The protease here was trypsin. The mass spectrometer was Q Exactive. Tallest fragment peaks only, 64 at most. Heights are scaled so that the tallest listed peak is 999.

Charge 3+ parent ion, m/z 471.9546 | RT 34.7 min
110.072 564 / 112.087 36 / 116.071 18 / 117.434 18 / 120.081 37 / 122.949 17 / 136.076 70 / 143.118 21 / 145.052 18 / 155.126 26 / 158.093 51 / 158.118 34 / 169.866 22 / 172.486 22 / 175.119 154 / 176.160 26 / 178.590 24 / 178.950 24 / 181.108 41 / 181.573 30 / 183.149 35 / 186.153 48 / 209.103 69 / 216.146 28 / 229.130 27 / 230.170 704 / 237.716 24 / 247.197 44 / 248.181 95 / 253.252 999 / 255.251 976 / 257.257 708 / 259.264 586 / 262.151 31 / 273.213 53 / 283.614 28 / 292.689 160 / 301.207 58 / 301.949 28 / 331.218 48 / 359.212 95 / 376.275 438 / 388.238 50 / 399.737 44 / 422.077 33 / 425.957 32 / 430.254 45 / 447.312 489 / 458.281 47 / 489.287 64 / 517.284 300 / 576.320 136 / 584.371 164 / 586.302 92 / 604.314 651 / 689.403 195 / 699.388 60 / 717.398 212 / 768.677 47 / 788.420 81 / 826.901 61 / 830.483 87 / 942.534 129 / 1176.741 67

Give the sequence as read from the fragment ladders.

Given a precursor m/z of 471.9546 and a charge of 3+, the neutral mass equals 1412.842 Da.

Reading the y ions from the C-terminus, with water plus a proton (19.018) as the start:
y1 376.275: +357.257 = K(+229.16)
y2 447.312: +71.037 = A
y3 584.371: +137.059 = H
Last y ion to whole peptide (MH+): 829.48 = an unresolved gap

b ions: N-terminus first, starting mass one proton (1.007):
b1 301.207: +300.200 = A with the terminal +229.16
b2 388.238: +87.031 = S
b3 517.284: +129.046 = E
b4 604.314: +87.030 = S
b5 717.398: +113.084 = L/I
b6 830.483: +113.085 = L/I
MH+ - H2O - last b ion: 565.36 = an unresolved gap

The spectrum matches [+229.1629]-ASESLIHAK[+229.1629], whose calculated mass is 1412.839 Da. Caveat: nothing in these steps tells L from I.

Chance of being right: 99%
Peaks accounted for: 376.275 y1, 447.312 y2, 584.371 y3, 292.689 y3++, 301.207 b1, 388.238 b2, 517.284 b3, 604.314 b4, 717.398 b5, 830.483 b6, 586.302 b4-H2O, 699.388 b5-H2O, 273.213 a1, 489.287 a3, 576.320 a4, 689.403 a5, 110.072 Imm-H, 230.170 tag ion